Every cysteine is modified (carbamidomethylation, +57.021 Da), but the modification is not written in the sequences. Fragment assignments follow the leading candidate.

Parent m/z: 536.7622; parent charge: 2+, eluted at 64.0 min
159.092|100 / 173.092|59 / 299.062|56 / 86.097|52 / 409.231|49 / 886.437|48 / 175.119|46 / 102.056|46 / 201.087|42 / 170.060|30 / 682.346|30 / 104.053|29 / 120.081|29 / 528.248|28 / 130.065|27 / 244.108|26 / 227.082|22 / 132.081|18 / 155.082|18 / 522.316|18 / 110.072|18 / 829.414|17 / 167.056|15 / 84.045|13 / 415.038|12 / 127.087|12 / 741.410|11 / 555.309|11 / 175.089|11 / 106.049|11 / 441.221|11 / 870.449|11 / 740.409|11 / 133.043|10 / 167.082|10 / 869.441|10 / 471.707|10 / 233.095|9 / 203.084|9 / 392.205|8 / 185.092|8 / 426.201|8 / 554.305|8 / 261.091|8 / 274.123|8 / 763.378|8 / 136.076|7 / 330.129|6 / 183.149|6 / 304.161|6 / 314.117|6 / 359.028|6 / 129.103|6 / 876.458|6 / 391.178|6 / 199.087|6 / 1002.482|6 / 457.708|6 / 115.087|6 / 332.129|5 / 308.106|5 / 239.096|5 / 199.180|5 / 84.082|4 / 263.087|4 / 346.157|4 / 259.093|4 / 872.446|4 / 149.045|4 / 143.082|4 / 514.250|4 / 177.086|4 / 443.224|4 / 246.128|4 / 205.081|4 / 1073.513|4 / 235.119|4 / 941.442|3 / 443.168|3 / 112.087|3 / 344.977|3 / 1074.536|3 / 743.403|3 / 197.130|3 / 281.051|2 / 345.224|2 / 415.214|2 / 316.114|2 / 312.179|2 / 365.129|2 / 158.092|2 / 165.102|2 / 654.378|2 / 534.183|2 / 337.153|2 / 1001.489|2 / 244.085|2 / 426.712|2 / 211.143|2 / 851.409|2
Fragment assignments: y1 (175.119); y2 (312.179); y3 (409.231); y4 (522.316); y5 (682.346); y6 (829.414); y6++ (415.214); y7 (886.437); b2 (244.108); b3 (391.178); y1-NH3 (158.092); y3-NH3 (392.205); p-NH3++ (528.248); internal GFC (365.129); L/I immonium (86.097); H immonium (110.072); R-NH3 immonium (112.087); F immonium (120.081); C(cam) immonium (133.043); W immonium (159.092)
Interpretation: WGFCLPHR
Confidence: 0.99
PTMs: only the fixed ones
Chemical formula: C50H69N15O10S
Calculated mass: 1071.5073 Da
Mass error: +2.4 ppm
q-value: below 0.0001
Source protein: DUF4910 domain-containing protein (Pden_0089, A1AY62)
Species: Paracoccus denitrificans

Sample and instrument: Sample: Paracoccus denitrificans PD1222. Conditions of this sample: strain: PD1222; material: cells; time: mid-exponential phase; extract: SDS lysate, tryptic peptides (SP3). The digesting enzyme was trypsin. MS instrument: Q Exactive.